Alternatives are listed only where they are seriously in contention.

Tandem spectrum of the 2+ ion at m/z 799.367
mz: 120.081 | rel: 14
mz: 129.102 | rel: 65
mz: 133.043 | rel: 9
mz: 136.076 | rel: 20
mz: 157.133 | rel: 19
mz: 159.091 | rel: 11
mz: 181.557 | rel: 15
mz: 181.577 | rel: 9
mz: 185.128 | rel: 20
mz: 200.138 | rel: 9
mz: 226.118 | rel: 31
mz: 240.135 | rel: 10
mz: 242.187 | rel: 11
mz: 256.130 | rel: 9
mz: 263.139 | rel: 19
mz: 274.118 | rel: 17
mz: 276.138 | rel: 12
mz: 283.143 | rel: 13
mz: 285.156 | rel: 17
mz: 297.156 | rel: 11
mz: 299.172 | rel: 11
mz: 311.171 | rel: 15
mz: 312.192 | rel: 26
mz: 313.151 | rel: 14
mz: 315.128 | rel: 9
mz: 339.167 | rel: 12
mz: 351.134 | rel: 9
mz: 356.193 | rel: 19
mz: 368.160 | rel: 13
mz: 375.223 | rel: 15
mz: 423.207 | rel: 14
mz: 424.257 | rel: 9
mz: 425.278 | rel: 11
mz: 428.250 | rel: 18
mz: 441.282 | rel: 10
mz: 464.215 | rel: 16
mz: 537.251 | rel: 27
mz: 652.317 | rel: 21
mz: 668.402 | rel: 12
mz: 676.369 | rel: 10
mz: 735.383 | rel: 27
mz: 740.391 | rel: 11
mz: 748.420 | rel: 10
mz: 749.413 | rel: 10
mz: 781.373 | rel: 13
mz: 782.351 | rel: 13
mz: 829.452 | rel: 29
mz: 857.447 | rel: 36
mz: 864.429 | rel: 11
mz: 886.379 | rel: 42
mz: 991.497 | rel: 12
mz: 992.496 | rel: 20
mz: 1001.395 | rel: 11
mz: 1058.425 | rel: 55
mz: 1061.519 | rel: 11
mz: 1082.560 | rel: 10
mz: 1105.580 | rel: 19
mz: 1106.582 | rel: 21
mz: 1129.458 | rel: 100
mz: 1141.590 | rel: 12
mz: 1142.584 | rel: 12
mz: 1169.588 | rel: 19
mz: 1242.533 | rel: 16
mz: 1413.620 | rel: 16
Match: ALGNIAGDSSVC[Carbamidomethyl]RDY (prob. 0.90)
Explained intensity: 33% | Backbone bonds with an ion: 6 of 14 | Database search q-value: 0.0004 | Protein: Importin subunit alpha-7 (KPNA6, O60684) | Position in protein: 190-204 | Protein's organism: Homo sapiens | Neutral mass: 1596.719 Da
Peak annotations: 886.38: y7, 1001.40: y8, 1058.43: y9, 1129.46: y10, 1242.53: y11, 1413.62: y13, 185.13: b2, 356.19: b4, 339.17: b4-NH3, 781.37: b9-H2O, 157.13: a2, 285.16: internal-LGN, 299.17: internal-NIA, 133.04: Imm-C(cam), 136.08: Imm-Y

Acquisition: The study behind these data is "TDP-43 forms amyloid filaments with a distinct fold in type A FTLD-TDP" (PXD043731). The sample is from Homo sapiens. Sarkosyl-insoluble, pronase-treated TDP-43 filaments dissolved in HFIP, reduced, alkylated, chymotrypsin-digested, STAGE-tip fractionated; nanoLC C18 (HSS T3) on Orbitrap Eclipse, DDA HCD MS2. Protease for the digest: chymotrypsin. Note that the data were acquired on Orbitrap Eclipse with HCD fragmentation.